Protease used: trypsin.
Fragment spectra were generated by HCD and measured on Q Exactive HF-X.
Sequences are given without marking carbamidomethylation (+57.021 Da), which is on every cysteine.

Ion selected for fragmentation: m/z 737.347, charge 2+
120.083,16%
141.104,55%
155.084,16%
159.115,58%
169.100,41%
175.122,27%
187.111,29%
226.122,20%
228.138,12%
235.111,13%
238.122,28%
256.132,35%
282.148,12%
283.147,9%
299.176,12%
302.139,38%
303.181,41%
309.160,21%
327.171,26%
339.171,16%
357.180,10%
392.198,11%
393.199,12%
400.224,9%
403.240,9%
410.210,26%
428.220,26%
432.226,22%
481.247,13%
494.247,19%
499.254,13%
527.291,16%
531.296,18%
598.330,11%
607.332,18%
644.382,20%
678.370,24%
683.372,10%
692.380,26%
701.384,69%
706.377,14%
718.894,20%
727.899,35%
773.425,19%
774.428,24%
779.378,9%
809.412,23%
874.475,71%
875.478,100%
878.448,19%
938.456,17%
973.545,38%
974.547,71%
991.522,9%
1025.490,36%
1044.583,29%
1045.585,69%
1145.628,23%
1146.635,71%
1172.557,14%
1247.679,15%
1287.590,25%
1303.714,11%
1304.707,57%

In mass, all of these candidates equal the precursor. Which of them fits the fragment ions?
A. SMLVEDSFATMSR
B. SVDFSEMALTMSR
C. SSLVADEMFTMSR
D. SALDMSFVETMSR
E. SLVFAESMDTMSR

Answer: B, SVDFSEMALTMSR.

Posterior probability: 99%
Assignments: 175.12 y1 | 393.20 y3 | 494.25 y4 | 607.33 y5 | 678.37 y6 | 809.41 y7 | 938.46 y8 | 1025.49 y9 | 1172.56 y10 | 1287.59 y11 | 187.11 b2 | 302.14 b3 | 169.10 b2-H2O | 159.12 a2 | 120.08 Imm-F